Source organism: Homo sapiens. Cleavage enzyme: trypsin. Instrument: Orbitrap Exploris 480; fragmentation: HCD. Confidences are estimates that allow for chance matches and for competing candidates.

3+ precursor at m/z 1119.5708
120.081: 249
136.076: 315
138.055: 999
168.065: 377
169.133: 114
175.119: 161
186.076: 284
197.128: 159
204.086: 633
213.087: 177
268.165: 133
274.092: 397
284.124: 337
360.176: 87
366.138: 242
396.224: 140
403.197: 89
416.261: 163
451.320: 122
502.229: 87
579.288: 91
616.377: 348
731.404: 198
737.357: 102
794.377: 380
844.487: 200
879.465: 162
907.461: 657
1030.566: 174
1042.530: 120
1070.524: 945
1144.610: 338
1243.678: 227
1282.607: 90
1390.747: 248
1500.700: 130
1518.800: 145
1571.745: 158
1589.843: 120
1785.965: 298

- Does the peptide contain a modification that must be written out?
  Modified: yes (a TMTpro tag on the N-terminus and carbamidomethylation on C3).

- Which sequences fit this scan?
  1. [TMTpro]-GGC[Carbamidomethyl]ASGLYPDAFAPVAQFVNWIDSIIQR, 99%

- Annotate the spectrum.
  y1 at 175.119 | y3 at 416.261 | y5 at 616.377 | y6 at 731.404 | y7 at 844.487 | y8 at 1030.566 | y9 at 1144.610 | y10 at 1243.678 | y11 at 1390.747 | y12 at 1518.800 | y13 at 1589.843 | y15 at 1785.965 | b3 at 579.288 | b5 at 737.357 | b6 at 794.377 | b7 at 907.461 | b8 at 1070.524 | b10 at 1282.607 | b12 at 1500.700 | b13 at 1571.745 | a7 at 879.465 | a8 at 1042.530 | int PV-CO at 169.133 | int PV at 197.128 | int PD at 213.087 | int APV at 268.165 | int PDA at 284.124 | int PVAQ at 396.224 | int WIDS at 502.229 | immonium F at 120.081 | immonium Y at 136.076